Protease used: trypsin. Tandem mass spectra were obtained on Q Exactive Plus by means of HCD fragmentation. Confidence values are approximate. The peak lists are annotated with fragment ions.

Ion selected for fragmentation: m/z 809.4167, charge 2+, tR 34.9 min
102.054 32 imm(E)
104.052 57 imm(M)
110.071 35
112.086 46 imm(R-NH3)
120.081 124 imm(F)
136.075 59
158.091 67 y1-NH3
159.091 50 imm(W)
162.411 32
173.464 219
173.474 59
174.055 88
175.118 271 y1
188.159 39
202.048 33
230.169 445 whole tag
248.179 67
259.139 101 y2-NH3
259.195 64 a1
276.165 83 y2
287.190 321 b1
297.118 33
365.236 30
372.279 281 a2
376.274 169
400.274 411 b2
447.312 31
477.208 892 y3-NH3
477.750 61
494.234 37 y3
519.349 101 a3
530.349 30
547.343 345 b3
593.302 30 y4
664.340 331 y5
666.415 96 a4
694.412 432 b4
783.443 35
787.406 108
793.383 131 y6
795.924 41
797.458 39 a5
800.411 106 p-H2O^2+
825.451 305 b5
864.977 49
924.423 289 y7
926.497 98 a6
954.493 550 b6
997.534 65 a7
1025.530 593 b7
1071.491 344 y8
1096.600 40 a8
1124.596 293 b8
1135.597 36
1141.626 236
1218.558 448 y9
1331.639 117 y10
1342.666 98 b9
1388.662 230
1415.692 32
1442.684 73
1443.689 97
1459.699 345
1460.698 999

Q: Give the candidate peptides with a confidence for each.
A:
1. [TMT6plex]-GLFFMEAVW[Dioxidation]TR (prob. 90%)

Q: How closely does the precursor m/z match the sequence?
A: The m/z calculates to 809.4185, so the error is -2.2 ppm.